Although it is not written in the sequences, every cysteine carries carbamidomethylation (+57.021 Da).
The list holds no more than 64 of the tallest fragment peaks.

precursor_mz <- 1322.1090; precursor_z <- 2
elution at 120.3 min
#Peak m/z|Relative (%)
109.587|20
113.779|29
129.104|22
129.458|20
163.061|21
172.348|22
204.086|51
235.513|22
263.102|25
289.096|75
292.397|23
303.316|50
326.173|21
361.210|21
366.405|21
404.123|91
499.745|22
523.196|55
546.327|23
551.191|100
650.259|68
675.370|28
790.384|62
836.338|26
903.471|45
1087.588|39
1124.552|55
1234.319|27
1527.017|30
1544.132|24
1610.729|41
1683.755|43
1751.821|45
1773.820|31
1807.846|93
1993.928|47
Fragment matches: y5 at 546.327, y6 +E at 675.370, y7 +D at 790.384, y8 +I at 903.471, y10 +AL at 1087.588, y17 at 1807.846, y18 +W at 1993.928, b2 +CQ at 289.096, b3 +D at 404.123, b4 +F at 551.191, b5 +V at 650.259, b6 +W at 836.338, a4 at 523.196, internal DF at 263.102
Assignment: CQDFVWGPDSNSYALIDETGQIK, probability 90%
Modified residues: only the fixed ones | Molecular formula: C116H171N29O40S | Calculated mass: 2642.1959 Da | Share of listed intensity explained: 54% | Bonds covered: 10 of 22 | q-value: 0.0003 | Order not fixed by the main ion series: C1-Q2, G7-Y13, A14-L15, T19-K23

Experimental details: The protein sample was treated with trypsin for digestion. Fragmentation = HCD.